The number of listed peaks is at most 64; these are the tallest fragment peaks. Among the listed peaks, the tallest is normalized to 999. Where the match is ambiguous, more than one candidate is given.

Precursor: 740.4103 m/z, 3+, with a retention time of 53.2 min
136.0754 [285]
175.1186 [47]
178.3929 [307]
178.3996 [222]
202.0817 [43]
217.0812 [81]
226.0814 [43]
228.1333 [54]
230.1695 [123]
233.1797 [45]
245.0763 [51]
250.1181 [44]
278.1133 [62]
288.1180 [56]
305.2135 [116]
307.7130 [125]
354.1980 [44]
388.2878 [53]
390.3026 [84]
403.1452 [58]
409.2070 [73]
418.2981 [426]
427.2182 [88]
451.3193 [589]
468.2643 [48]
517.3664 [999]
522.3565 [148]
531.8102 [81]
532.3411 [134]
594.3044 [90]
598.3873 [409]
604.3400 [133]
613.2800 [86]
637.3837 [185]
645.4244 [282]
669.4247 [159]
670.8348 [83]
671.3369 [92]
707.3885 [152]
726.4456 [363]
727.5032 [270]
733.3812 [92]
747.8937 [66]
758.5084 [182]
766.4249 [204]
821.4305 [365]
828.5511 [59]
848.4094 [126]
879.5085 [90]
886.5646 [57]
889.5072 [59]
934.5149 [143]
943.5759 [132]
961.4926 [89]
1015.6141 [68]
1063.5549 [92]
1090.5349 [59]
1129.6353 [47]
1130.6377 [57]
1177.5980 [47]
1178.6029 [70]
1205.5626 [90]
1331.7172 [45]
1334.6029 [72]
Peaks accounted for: 451.3193 [y1], 598.3873 [y2], 669.4247 [y3], 726.4456 [y4], 889.5072 [y5], 418.2981 [b1], 517.3664 [b2], 727.5032 [b4], 828.5511 [b5], 943.5759 [b6], 1129.6353 [b8], 594.3044 [y8-H2O 2+], 390.3026 [a1], 202.0817 [int(SN)], 217.0812 [int(TD)], 250.1181 [int(NY-CO)], 278.1133 [int(NY)], 288.1180 [int(TDA)], 403.1452 [int(TDAD)], 427.2182 [int(PLTD)], 613.2800 [int(PLTDAD)], 136.0754 [immonium Y], 305.2135 [whole tag], 1130.6377 [b8 isotope]
First choice: [+304.2071]-IVPLTDADSNYGAFK[+304.2071] (secure, 99%)
Modified residues: a TMTpro tag on the N-terminus and a TMTpro tag on K15 | Molecular formula: C89[13C]14H161N19[15N]4O30 | Precursor mass error: -1.8 ppm | Matched intensity: 51% | Cleavages seen: 11 of 14 | Residues the ladder does not order: P3-L4, A7-D8, S9-N10

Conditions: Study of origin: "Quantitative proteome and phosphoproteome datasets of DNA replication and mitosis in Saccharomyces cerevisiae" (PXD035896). Derived from Saccharomyces cerevisiae. The sample: strain: W303; material: cells; genotype: wild type; medium: YEPD (yeast extract, peptone, glucose); method: TMT isobaric labelling. The digestion used trypsin. Spectra were acquired by HCD fragmentation.